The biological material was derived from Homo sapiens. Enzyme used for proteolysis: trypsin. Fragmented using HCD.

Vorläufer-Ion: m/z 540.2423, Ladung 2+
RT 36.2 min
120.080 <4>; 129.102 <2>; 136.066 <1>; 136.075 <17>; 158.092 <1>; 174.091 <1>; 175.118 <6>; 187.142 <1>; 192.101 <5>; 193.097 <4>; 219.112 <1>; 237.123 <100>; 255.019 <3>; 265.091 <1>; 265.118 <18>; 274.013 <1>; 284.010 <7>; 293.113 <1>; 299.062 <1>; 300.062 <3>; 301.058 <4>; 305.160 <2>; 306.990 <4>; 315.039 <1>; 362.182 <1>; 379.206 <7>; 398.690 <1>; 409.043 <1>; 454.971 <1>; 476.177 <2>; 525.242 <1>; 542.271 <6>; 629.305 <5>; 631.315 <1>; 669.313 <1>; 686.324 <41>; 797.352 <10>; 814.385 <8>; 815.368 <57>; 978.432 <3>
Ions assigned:
  120.080 immonium F
  136.075 immonium Y
  158.092 y1-NH3
  175.118 y1
  237.123 a2
  265.118 b2
  293.113 YQ(deam) internal
  305.160 y2-NH3
  362.182 y3-NH3
  379.206 y3
  525.242 y4-NH3
  542.271 y4
  629.305 y5
  686.324 y6
  797.352 y7-H2O
  815.368 y7
  978.432 y8
Match: TYQ(deam)GSYGFR [confident]
PTMs: deamidation on Q3 | Formula: C49H66N12O16 | Mass error: -1.8 ppm | Intensity explained: 84% | Backbone bonds with an ion: 7 of 8 | Residues whose order the peaks leave open: G7-F8